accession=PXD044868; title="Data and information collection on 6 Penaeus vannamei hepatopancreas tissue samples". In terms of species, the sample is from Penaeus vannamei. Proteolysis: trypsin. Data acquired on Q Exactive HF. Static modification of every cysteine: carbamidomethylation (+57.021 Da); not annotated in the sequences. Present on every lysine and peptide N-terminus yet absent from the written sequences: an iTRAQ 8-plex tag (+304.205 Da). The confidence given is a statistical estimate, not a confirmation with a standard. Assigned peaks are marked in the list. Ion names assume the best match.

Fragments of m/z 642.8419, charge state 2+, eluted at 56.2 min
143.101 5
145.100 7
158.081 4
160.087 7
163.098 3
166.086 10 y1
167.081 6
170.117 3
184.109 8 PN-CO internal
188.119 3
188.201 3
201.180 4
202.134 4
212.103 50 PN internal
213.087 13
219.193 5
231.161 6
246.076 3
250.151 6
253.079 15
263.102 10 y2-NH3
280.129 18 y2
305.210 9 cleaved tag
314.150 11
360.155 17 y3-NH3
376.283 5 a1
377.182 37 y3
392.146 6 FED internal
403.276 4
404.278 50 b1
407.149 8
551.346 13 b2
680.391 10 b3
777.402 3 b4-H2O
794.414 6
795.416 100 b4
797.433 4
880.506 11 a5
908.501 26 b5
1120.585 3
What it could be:
1) VFEDLPNF (99%)
Modifications: only the fixed ones | Elemental formula: C54[13C]7H89N12[15N]O17 | Calculated mass: 1283.6705 Da | Precursor mass error: -0.9 ppm | Bond coverage: 7 of 7 | Specificity: one end was not made by the enzyme